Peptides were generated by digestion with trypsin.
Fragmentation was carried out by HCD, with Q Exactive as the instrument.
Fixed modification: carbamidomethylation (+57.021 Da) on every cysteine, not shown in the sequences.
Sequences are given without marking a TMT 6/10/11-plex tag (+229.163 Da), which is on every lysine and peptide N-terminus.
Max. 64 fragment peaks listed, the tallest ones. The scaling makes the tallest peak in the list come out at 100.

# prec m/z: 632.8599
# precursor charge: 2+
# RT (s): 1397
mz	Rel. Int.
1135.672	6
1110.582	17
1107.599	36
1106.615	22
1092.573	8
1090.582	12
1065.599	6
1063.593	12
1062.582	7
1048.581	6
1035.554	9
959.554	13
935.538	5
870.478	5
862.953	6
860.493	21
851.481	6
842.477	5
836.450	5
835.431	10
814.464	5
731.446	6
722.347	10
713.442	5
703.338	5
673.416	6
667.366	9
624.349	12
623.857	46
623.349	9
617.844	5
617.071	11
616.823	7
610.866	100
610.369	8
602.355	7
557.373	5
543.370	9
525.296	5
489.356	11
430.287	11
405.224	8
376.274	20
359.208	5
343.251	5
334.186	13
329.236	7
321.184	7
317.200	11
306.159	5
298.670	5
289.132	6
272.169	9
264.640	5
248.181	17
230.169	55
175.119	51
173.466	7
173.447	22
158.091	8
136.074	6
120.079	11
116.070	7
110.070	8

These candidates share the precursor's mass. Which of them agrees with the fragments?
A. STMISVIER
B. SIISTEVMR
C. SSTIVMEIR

B, i.e. SIISTEVMR.

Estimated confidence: 0.99
Fragment ions: 158.091 [y1-NH3] | 175.119 [y1] | 230.169 [cleaved tag] | 289.132 [y2-NH3] | 306.159 [y2] | 317.200 [b1] | 405.224 [y3] | 430.287 [b2] | 543.370 [b3] | 623.857 [precursor-H2O(2+)] | 624.349 [precursor-NH3(2+)] | 713.442 [b5-H2O] | 722.347 [y6] | 731.446 [b5] | 835.431 [y7] | 842.477 [b6-H2O] | 860.493 [b6] | 959.554 [b7] | 1090.582 [b8]